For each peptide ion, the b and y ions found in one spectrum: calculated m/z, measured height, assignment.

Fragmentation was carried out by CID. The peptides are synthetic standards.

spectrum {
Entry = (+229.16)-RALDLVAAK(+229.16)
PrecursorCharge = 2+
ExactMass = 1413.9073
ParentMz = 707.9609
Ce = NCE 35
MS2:
1. 343.213  1 b4²⁺
2. 376.276  13 y1
3. 386.271  6 b1
4. 447.313  9 y2
5. 457.308  1 b2
6. 518.350  13 y3
7. 570.393  4 b3
8. 617.418  6 y4
9. 685.419  100 b4
10. 730.502  86 y5
11. 798.503  4 b5
12. 845.529  4 y6
13. 897.572  6 b6
14. 958.613  3 y7
15. 968.609  7 b7
16. 1029.651  11 y8
17. 1039.646  7 b8
}

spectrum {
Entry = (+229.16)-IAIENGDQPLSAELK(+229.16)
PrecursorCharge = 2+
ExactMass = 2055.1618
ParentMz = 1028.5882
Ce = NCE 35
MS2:
1. 343.254  13 b1
2. 376.276  11 y1
3. 414.291  24 b2
4. 489.360  20 y2
5. 527.375  21 b3
6. 618.402  13 y3
7. 656.418  26 b4
8. 689.440  14 y4
9. 770.461  17 b5
10. 776.472  24 y5
11. 827.482  7 b6
12. 889.556  6 y6
13. 942.509  100 b7
14. 986.608  65 y7
15. 1070.568  47 b8
16. 1114.667  52 y8
17. 1167.621  3 b9
18. 1229.694  6 y9
19. 1280.705  13 b10
20. 1286.715  18 y10
21. 1367.737  6 b11
22. 1400.758  22 y11
23. 1438.774  4 b12
24. 1529.801  16 y12
25. 1567.817  13 b13
26. 1642.885  9 y13
27. 1680.901  9 b14
28. 1713.922  14 y14
}

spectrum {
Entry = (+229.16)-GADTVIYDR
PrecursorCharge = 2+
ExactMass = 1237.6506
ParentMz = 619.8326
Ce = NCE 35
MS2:
1. 175.119  6 y1
2. 287.192  3 b1
3. 290.146  2 y2
4. 358.229  5 b2
5. 453.209  5 y3
6. 473.256  100 b3
7. 566.293  5 y4
8. 574.303  11 b4
9. 665.362  5 y5
10. 673.372  39 b5
11. 766.409  96 y6
12. 786.456  45 b6
13. 881.436  6 y7
14. 949.519  14 b7
15. 952.473  4 y8
16. 1064.546  97 b8
}

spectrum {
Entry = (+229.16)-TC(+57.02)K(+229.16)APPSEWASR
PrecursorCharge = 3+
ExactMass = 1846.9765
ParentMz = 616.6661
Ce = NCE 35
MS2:
1. 175.119  2 y1
2. 262.151  1 y2
3. 331.218  5 b1
4. 333.188  2 y3
5. 416.701  4 y7²⁺
6. 424.757  36 b3²⁺
7. 460.275  74 b4²⁺
8. 465.227  16 y8²⁺
9. 491.249  5 b2
10. 500.746  1 y9²⁺
11. 508.802  12 b5²⁺
12. 519.267  46 y4
13. 557.328  2 b6²⁺
14. 600.844  25 b7²⁺
15. 648.310  4 y5
16. 665.365  100 b8²⁺
17. 679.375  11 y10²⁺
18. 735.342  8 y6
19. 758.405  31 b9²⁺
20. 759.390  30 y11²⁺
21. 793.924  39 b10²⁺
22. 832.395  21 y7
23. 837.440  42 b11²⁺
24. 848.506  39 b3
25. 919.544  17 b4
26. 929.448  52 y8
27. 1000.485  8 y9
28. 1517.773  1 y11
}

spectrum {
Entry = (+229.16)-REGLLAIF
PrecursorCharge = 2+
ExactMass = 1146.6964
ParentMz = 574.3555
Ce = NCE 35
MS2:
1. 166.086  1 y1
2. 279.170  5 y2
3. 343.213  7 b4²⁺
4. 386.271  11 b1
5. 399.755  17 b5²⁺
6. 435.274  100 b6²⁺
7. 491.816  95 b7²⁺
8. 515.314  3 b2
9. 685.419  3 b4
10. 798.503  7 b5
11. 869.541  33 b6
12. 982.625  6 b7
}

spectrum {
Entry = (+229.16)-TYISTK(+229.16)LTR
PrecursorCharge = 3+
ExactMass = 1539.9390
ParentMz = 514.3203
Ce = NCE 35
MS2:
1. 175.119  16 y1
2. 276.167  3 y2
3. 331.218  6 b1
4. 373.758  2 y4²⁺
5. 389.251  3 y3
6. 424.282  3 y5²⁺
7. 467.798  6 y6²⁺
8. 494.281  41 b2
9. 524.340  6 y7²⁺
10. 576.855  63 b6²⁺
11. 605.871  24 y8²⁺
12. 607.365  22 b3
13. 633.397  56 b7²⁺
14. 683.921  100 b8²⁺
15. 694.397  70 b4
16. 795.445  1 b5
17. 934.588  2 y6
18. 1210.736  1 y8
}

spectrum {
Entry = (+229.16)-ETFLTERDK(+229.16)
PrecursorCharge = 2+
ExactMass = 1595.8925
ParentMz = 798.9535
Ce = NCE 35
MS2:
1. 359.213  17 b1
2. 376.276  97 y1
3. 460.260  10 b2
4. 491.303  13 y2
5. 495.793  1 y6²⁺
6. 553.806  6 b7²⁺
7. 569.327  4 y7²⁺
8. 607.329  16 b3
9. 611.319  35 b8²⁺
10. 619.851  37 y8²⁺
11. 647.404  34 y3
12. 720.413  60 b4
13. 776.446  46 y4
14. 821.461  9 b5
15. 877.494  15 y5
16. 950.503  27 b6
17. 990.578  12 y6
18. 1106.604  14 b7
19. 1137.646  11 y7
20. 1221.631  100 b8
21. 1238.694  23 y8
}

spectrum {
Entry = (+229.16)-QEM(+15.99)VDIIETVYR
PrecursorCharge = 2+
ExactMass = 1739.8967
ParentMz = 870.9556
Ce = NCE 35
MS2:
1. 338.182  2 y2
2. 358.229  16 b1
3. 437.251  4 y3
4. 447.258  2 y7²⁺
5. 487.271  35 b2
6. 504.772  3 y8²⁺
7. 538.298  49 y4
8. 634.307  6 b3
9. 667.341  9 y5
10. 733.375  12 b4
11. 780.425  11 y6
12. 848.402  86 b5
13. 893.509  100 y7
14. 961.486  15 b6
15. 1008.536  18 y8
16. 1074.570  16 b7
17. 1107.604  10 y9
18. 1203.613  28 b8
19. 1254.640  17 y10
20. 1304.661  4 b9
21. 1383.682  12 y11
22. 1403.729  6 b10
23. 1566.792  11 b11
}

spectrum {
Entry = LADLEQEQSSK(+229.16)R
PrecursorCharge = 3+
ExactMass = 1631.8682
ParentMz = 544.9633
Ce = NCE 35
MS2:
1. 175.119  3 y1
2. 185.128  6 b2
3. 266.692  1 y2²⁺
4. 300.155  9 b3
5. 310.208  2 y3²⁺
6. 353.724  5 y4²⁺
7. 413.239  4 b4
8. 417.753  6 y5²⁺
9. 482.275  8 y6²⁺
10. 532.377  7 y2
11. 610.825  41 y8²⁺
12. 667.367  20 y9²⁺
13. 670.341  2 b6
14. 724.881  100 y10²⁺
15. 729.885  6 b11²⁺
16. 760.399  18 y11²⁺
17. 799.383  1 b7
}

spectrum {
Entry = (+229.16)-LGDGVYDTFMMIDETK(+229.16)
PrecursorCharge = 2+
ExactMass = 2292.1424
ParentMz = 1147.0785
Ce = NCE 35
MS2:
1. 343.254  4 b1
2. 376.276  7 y1
3. 400.276  4 b2
4. 477.323  17 y2
5. 515.303  81 b3
6. 572.324  10 b4
7. 606.366  44 y3
8. 671.393  18 b5
9. 721.393  17 y4
10. 811.886  2 y11²⁺
11. 834.456  28 b6
12. 947.444  1 y14²⁺
13. 949.483  100 b7
14. 965.518  20 y6
15. 1050.531  14 b8
16. 1096.558  27 y7
17. 1197.599  13 b9
18. 1243.626  16 y8
19. 1328.639  22 b10
20. 1344.674  86 y9
21. 1459.680  34 b11
22. 1572.764  11 b12
23. 1622.764  26 y11
24. 1687.791  33 b13
25. 1721.833  2 y12
26. 1778.854  67 y13
27. 1816.833  8 b14
28. 1893.881  2 y14
29. 1917.881  4 b15
30. 1950.903  8 y15
}

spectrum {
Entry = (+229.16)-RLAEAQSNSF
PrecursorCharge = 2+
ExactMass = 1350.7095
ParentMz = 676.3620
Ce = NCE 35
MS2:
1. 253.118  6 y2
2. 367.161  1 y3
3. 385.740  1 b5²⁺
4. 386.271  11 b1
5. 449.769  22 b6²⁺
6. 454.193  3 y4
7. 493.285  16 b7²⁺
8. 499.355  4 b2
9. 550.307  100 b8²⁺
10. 570.393  13 b3
11. 582.252  3 y5
12. 593.823  56 b9²⁺
13. 653.289  19 y6
14. 699.435  29 b4
15. 770.472  14 b5
16. 853.369  2 y8
17. 898.531  28 b6
18. 966.453  1 y9
19. 985.563  11 b7
20. 1099.606  10 b8
21. 1186.638  2 b9
}

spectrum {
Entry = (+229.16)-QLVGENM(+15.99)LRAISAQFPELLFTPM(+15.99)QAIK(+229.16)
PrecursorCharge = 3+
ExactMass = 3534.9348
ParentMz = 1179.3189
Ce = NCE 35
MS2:
1. 376.276  14 y1
2. 466.775  5 y6²⁺
3. 471.313  5 b2
4. 489.360  5 y2
5. 560.397  5 y3
6. 570.381  10 b3
7. 688.456  5 y4
8. 703.918  5 y10²⁺
9. 756.445  10 b5
10. 816.965  5 y12²⁺
11. 870.488  5 b6
12. 878.982  29 b14²⁺
13. 890.499  5 y13²⁺
14. 932.544  57 y6
15. 952.517  62 b15²⁺
16. 1001.043  5 b16²⁺
17. 1033.591  48 y7
18. 1065.564  29 b17²⁺
19. 1090.105  33 y17²⁺
20. 1122.106  38 b18²⁺
21. 1125.624  24 y18²⁺
22. 1130.608  19 b8
23. 1180.660  5 y8
24. 1252.183  38 b20²⁺
25. 1293.744  38 y9
26. 1302.707  100 b21²⁺
27. 1390.756  14 y22²⁺
28. 1406.828  10 y10
29. 1424.751  5 b23²⁺
30. 1470.830  10 b11
31. 1483.788  19 y24²⁺
32. 1488.780  5 b24²⁺
33. 1524.298  5 b25²⁺
34. 1533.322  5 y25²⁺
35. 1557.862  10 b12
36. 1580.840  10 b26²⁺
37. 1628.899  5 b13
38. 1632.923  29 y12
39. 1756.958  10 b14
40. 1779.992  5 y13
41. 1904.026  14 b15
}

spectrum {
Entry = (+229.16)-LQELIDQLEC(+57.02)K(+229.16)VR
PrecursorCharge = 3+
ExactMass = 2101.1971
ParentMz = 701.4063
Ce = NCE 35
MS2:
1. 316.226  1 y3²⁺
2. 343.254  9 b1
3. 396.242  15 y4²⁺
4. 460.763  1 y5²⁺
5. 471.313  6 b2
6. 517.305  3 y6²⁺
7. 581.334  100 y7²⁺
8. 600.355  16 b3
9. 631.445  1 y3
10. 638.848  6 y8²⁺
11. 695.390  2 y9²⁺
12. 713.440  15 b4
13. 751.932  13 y10²⁺
14. 791.476  4 y4
15. 816.453  6 y11²⁺
16. 826.524  10 b5
17. 880.482  13 y12²⁺
18. 915.016  7 b11²⁺
19. 920.518  5 y5
20. 941.551  52 b6
21. 964.550  20 b12²⁺
22. 1033.603  2 y6
23. 1069.609  5 b7
24. 1161.661  3 y7
25. 1182.693  2 b8
26. 1276.688  2 y8
27. 1311.736  4 b9
}

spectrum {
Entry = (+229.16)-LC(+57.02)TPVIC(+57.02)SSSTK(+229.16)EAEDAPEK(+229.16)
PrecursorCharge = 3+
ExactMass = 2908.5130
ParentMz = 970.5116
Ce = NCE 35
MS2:
1. 343.254  3 b1
2. 376.276  12 y1
3. 503.285  6 b2
4. 505.318  2 y2
5. 602.371  13 y3
6. 604.333  9 b3
7. 673.408  53 y4
8. 737.911  1 y9²⁺
9. 788.435  9 y5
10. 800.454  5 b5
11. 831.951  3 y11²⁺
12. 875.467  2 y12²⁺
13. 896.989  5 b12²⁺
14. 913.538  6 b6
15. 917.478  9 y6
16. 918.983  3 y13²⁺
17. 988.515  5 y7
18. 997.029  5 b14²⁺
19. 998.999  5 y14²⁺
20. 1055.541  5 y15²⁺
21. 1061.550  10 b15²⁺
22. 1073.568  3 b7
23. 1117.557  4 y8
24. 1119.063  100 b16²⁺
25. 1153.601  17 y17²⁺
26. 1154.582  22 b17²⁺
27. 1160.600  2 b8
28. 1204.125  4 y18²⁺
29. 1247.633  1 b9
30. 1267.630  10 b19²⁺
31. 1284.140  8 y19²⁺
32. 1435.712  1 b11
33. 1474.815  1 y9
}